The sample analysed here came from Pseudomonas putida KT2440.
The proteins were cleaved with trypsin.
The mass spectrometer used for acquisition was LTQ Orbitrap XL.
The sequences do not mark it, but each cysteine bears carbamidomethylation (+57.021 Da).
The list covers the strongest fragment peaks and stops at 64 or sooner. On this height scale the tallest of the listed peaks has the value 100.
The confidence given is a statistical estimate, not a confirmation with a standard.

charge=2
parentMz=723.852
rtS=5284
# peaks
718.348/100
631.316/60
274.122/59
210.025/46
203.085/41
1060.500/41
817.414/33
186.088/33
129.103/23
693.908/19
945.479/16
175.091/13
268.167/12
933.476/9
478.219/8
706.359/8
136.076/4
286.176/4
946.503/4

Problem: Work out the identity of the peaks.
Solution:
* 718.348 = y(7)
* 631.316 = y(6)
* 274.122 = b(3)
* 203.085 = b(2)
* 1060.500 = y(10)
* 817.414 = y(8)
* 945.479 = y(9)
* 175.091 = a(2)

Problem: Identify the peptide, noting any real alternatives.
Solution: AMALDQVSPGNTSR
Reliability: very strong

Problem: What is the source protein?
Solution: Magnesium transporter MgtE (mgtE, Q88EJ1), residues 372 to 385.

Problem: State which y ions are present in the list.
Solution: y6, y7, y8, y9 and y10.

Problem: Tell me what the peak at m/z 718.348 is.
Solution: The ion at m/z 718.348 is y(7), corresponding to the last 7 residues (SPGNTSR), charge 1+.

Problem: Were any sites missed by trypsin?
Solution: No.